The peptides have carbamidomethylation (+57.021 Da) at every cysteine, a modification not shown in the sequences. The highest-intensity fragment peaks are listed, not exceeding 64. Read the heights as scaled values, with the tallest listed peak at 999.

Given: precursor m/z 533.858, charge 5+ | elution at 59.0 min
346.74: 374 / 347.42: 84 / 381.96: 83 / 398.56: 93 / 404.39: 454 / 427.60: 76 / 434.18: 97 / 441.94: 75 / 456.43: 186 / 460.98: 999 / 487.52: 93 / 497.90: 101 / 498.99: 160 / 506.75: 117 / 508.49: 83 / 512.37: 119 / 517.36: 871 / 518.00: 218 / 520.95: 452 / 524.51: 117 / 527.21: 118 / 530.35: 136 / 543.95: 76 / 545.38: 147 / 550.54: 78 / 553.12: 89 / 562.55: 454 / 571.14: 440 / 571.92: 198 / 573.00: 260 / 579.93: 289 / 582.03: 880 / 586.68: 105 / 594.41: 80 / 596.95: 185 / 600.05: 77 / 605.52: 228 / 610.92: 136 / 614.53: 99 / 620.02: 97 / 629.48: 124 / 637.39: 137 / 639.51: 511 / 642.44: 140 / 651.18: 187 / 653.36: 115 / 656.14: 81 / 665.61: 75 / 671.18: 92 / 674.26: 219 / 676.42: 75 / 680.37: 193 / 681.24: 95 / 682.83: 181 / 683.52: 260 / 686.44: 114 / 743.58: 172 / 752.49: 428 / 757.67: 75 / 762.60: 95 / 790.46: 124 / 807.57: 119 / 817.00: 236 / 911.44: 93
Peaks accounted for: 545.38: y4 | 346.74: y5(2+) | 807.57: y6 | 404.39: y6(2+) | 460.98: y7(2+) | 517.36: y8(2+) | 582.03: y9(2+) | 639.51: y10(2+) | 682.83: y11(2+) | 911.44: b8 | 456.43: b8(2+) | 520.95: b9(2+) | 571.14: b10(2+) | 752.49: b13(2+) | 817.00: b14(2+) | 790.46: y6-NH3
Hits:
1. VNSRSHTEETCSDELIDFLRTR (confidence 99%)
Theoretical neutral mass: 2664.2562 Da; Cleavages seen: 11 of 21; Protein match: Cytochrome b-c1 complex subunit 6 (UQCRH, A0ABM5G7Q4); Location: 54-75; Protein's organism: Pogona vitticeps; Precursor neutral mass: 2664.254 Da; Stretches of unproven order: V1-E8, L19-R22

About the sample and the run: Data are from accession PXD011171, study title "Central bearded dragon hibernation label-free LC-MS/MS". The origin of the sample is Pogona vitticeps. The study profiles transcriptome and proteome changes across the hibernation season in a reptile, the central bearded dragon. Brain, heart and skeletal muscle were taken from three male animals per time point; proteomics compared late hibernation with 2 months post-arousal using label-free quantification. The enzyme used for digestion was trypsin. Mass spectrometer used: Orbitrap Fusion Lumos. Fragments were measured at unit resolution, so match them within 0.5 m/z.